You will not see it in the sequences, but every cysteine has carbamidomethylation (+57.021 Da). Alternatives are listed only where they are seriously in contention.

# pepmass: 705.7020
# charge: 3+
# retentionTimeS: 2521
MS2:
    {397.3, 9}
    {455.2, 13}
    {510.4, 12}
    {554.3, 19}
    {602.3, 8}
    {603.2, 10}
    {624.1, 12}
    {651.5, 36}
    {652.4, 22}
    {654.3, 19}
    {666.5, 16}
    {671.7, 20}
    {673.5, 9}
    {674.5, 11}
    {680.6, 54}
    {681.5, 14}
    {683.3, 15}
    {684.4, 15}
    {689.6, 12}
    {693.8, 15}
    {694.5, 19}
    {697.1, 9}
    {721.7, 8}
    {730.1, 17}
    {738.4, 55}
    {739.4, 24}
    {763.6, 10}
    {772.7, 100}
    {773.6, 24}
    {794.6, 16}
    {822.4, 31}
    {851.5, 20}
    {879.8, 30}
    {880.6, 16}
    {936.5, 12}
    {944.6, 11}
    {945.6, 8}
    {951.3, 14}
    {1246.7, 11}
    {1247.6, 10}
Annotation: 397.3 (y3+); 510.4 (y4+); 738.4 (y6+); 851.5 (y7+); 651.5 (y11++); 772.7 (y13++); 822.4 (y14++); 879.8 (y15++); 689.6 (b12++); 763.6 (y13-H2O++); 455.2 (b4-H2O+); 554.3 (b5-H2O+); 683.3 (b6-H2O+); 680.6 (b12-H2O++); 730.1 (b13-H2O++); 794.6 (b14-H2O++); 739.4 (y6+ M+1)
Possible peptides:
#1 EDIDVEIAEHLIVELYSK | 90%
Chemical formula: C95H151N21O33 | Calculated monoisotopic mass: 2114.0783 Da | Error: +2.8 ppm | Bond coverage: 8 of 17 | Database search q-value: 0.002 | Observed mass: 2114.084 Da

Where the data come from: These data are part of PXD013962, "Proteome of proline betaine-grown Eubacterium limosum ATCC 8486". The sample is from Eubacterium limosum. Peptides were produced with trypsin as the protease. Mass spectrometer used: Orbitrap Fusion. Fragment tolerance: 0.5 m/z.